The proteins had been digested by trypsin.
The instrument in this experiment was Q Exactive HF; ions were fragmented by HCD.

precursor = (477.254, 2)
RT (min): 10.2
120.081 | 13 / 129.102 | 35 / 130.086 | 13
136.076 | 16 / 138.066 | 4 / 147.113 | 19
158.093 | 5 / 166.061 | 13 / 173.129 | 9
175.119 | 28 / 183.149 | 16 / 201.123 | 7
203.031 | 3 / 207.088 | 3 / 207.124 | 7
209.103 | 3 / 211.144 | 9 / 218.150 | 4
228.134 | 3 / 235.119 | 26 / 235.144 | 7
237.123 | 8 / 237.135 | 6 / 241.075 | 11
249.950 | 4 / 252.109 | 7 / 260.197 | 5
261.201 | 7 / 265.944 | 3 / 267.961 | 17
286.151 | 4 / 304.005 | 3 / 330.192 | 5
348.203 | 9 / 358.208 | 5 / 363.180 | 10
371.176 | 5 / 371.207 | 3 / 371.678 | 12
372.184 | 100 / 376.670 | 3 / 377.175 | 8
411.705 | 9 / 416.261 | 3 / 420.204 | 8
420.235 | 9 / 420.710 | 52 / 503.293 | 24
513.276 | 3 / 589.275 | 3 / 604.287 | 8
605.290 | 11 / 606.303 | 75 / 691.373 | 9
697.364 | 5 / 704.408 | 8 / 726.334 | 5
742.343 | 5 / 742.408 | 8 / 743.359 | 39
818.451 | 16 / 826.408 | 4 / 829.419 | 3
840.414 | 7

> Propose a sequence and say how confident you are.
1) LPHCSLQR (prob. 0.99)

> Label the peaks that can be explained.
158.093 -> y1-NH3; 173.129 -> internal SL-CO; 175.119 -> y1; 183.149 -> a2; 201.123 -> internal SL; 207.124 -> internal PH-CO; 211.144 -> b2; 235.119 -> internal PH; 241.075 -> internal HC; 286.151 -> y2-NH3; 330.192 -> b3-H2O; 348.203 -> b3; 363.180 -> y6-H2O^2+; 372.184 -> y6^2+; 411.705 -> y7-H2O^2+; 416.261 -> y3; 420.710 -> y7^2+; 503.293 -> y4; 589.275 -> y5-NH3; 606.303 -> y5; 726.334 -> y6-NH3; 743.359 -> y6; 840.414 -> y7